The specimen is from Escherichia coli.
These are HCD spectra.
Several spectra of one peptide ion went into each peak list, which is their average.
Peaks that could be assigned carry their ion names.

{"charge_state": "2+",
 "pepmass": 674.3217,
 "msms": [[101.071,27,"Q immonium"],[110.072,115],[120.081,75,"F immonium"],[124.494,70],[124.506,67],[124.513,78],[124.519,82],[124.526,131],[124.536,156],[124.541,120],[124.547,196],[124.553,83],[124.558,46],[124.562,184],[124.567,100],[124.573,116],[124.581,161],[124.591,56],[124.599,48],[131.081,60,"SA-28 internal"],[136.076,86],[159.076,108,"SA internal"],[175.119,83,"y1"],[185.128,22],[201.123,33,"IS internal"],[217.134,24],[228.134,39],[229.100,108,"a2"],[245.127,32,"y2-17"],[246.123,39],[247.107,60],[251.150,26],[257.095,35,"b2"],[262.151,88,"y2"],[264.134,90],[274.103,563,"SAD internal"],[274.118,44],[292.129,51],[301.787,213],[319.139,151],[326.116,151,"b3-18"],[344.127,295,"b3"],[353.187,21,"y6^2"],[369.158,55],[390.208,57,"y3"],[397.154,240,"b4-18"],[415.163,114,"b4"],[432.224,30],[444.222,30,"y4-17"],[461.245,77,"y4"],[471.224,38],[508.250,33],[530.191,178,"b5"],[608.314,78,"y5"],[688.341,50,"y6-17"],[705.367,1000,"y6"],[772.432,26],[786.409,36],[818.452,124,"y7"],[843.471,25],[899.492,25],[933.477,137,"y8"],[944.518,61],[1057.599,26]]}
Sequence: C[+39.9949]ISADLPFAQSR [99%]
Modifications: cyclised carbamidomethylation on C1; Calculated monoisotopic mass: 1346.6289 Da; Bond coverage: 10 of 11; Protein: Thiol peroxidase (tpx, P0A862); Protein positions: 82-93